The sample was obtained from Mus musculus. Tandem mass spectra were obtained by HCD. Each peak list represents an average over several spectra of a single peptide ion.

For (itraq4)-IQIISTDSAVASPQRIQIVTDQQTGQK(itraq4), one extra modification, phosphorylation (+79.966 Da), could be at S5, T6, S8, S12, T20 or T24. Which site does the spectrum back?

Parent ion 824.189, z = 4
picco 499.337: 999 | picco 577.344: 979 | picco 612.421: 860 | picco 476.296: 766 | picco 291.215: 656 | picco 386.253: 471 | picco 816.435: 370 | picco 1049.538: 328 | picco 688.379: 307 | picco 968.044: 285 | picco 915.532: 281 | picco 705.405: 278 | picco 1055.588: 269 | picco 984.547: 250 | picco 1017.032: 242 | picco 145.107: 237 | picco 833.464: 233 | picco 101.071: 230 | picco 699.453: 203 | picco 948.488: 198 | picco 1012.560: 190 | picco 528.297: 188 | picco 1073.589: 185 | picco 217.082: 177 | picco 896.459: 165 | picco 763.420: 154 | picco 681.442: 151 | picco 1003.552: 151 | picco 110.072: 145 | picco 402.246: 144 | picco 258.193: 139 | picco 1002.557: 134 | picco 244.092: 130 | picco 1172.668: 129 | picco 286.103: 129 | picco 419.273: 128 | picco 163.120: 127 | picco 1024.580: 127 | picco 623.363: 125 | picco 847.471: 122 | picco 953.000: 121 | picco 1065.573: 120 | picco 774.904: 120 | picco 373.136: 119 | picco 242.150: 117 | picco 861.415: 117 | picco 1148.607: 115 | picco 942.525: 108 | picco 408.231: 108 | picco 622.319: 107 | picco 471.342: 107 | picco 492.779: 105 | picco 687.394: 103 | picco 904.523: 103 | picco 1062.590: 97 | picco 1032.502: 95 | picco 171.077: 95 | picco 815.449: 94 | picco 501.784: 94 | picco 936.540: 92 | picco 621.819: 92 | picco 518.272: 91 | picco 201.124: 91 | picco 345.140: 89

For b8 at 1002.557 and b10 at 1172.668, S12 gives a match and placement on S8 gives none. Evidence: b7 at 915.532, b8 at 1002.557 and b10 at 1172.668. Fits S12. Does not fit T6. Supporting ion data: b5 at 699.453, b7 at 915.532 and b8 at 1002.557. Fit: S12, not S5. Localized to S12: (itraq4)-IQIISTDSAVAS(ph)PQRIQIVTDQQTGQK(itraq4).

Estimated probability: 0.99
Assignments: y1 (291.215) | y2 (419.273) | y3 (476.296) | y4 (577.344) | y5 (705.405) | y6 (833.464) | y7 (948.488) | y8 (1049.538) | y9 (1148.607) | y15++ (942.525) | b1 (258.193) | b2 (386.253) | b3 (499.337) | b4 (612.421) | b5 (699.453) | b7 (915.532) | b8 (1002.557) | b9 (1073.589) | b10 (1172.668) | b15++ (896.459) | b16++ (953.000) | b17++ (1017.032) | y2-NH3 (402.246) | y5-H2O (687.394) | y5-NH3 (688.379) | y6-H2O (815.449) | y6-NH3 (816.435) | y6-H2O++ (408.231) | y8-NH3 (1032.502) | y17-H3PO4++ (1012.560) | b5-H2O (681.442) | b8-H2O (984.547) | b9-H2O (1055.588) | b15-H3PO4++ (847.471) | b17-H3PO4++ (968.044) | b18-H3PO4++ (1024.580) | a3 (471.342) | internal IS (201.124) | internal TD (217.082) | internal QI (242.150) | internal DQ (244.092) | internal TDQ (345.140) | internal PQRIQ (623.363) | Imm-Q (101.071) | whole tag (145.107) | b8 isotope (1003.552)